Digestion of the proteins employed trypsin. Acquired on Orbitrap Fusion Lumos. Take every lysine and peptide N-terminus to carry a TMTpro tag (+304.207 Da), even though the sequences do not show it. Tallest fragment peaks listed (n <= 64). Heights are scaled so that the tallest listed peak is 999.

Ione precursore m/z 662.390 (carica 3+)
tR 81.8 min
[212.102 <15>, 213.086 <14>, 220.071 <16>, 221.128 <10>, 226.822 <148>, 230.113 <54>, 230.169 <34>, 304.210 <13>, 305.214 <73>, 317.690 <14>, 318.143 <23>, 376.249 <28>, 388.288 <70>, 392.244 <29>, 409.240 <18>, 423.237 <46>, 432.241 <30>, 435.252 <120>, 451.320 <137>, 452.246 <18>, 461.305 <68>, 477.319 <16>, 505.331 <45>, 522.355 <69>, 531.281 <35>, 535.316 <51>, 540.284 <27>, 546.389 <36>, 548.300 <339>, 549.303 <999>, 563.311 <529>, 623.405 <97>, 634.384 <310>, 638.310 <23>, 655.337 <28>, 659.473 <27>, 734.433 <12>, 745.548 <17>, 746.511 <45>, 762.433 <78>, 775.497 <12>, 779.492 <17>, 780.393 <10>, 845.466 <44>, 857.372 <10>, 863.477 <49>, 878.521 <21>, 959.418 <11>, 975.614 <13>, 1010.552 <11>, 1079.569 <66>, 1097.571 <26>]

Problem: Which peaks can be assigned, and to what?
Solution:
- y2 +PN, 230.113
- y4 +IK, 775.497
- y6 +SI, 975.614
- b1 +S, 392.244
- b2 +I, 505.331
- b3 +E, 634.384
- b4 +Q, 762.433
- b5 +T, 863.477
- b6 +F, 1010.552
- b7 +S, 1097.571
- b10^2 +IIK, 878.521
- y2-H2O, 212.102
- y2-NH3, 213.086
- b5-H2O, 845.466
- b7-H2O, 1079.569
- a4, 734.433
- tag ion, 305.214

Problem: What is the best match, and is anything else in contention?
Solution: SIEQTFSIIKPN
Est. probability: 99%

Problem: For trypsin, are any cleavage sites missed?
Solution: None present.

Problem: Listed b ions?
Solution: b1, b2, b3, b4, b5, b6, b7 and b10.

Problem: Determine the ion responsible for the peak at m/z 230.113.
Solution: m/z 230.113 is labelled y2, which refers to the last 2 residues (PN), charge 1+.